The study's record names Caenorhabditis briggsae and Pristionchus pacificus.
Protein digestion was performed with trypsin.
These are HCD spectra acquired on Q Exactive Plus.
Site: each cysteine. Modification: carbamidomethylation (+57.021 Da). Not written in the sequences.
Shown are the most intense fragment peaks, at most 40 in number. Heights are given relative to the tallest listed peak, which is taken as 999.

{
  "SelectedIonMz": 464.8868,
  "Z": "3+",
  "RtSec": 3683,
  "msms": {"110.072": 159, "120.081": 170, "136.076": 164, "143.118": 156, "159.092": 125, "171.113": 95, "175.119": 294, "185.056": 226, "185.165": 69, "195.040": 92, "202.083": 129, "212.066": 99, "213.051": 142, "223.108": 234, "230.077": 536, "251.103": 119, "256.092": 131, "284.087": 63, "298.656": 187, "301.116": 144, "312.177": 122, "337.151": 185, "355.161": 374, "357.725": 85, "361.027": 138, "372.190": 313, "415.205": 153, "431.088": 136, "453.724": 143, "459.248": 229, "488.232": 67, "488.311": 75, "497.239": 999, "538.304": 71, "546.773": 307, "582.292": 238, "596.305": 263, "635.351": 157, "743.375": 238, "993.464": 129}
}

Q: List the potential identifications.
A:
1) DNAVSYFHFHR | very strong

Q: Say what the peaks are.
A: 110.072 [Imm-H], 120.081 [Imm-F], 136.076 [Imm-Y], 143.118 [int(AV-CO)], 171.113 [int(AV)], 175.119 [y1], 202.083 [a2], 212.066 [b2-H2O], 213.051 [b2-NH3], 223.108 [int(SY-CO)], 230.077 [b2], 251.103 [int(SY)], 284.087 [b3-NH3], 298.656 [y4(2+)], 301.116 [b3], 312.177 [y2], 372.190 [y5(2+)], 453.724 [y6(2+)], 459.248 [y3], 488.232 [y7-H2O(2+)], 497.239 [y7(2+)], 546.773 [y8(2+)], 582.292 [y9(2+)], 596.305 [y4], 743.375 [y5], 993.464 [y7]

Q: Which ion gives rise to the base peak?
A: Ion y7(2+) is the peak at m/z 497.239: the last 7 residues (SYFHFHR), charge 2+.

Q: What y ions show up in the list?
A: y1, y2, y3, y4, y5, y6, y7, y8 and y9.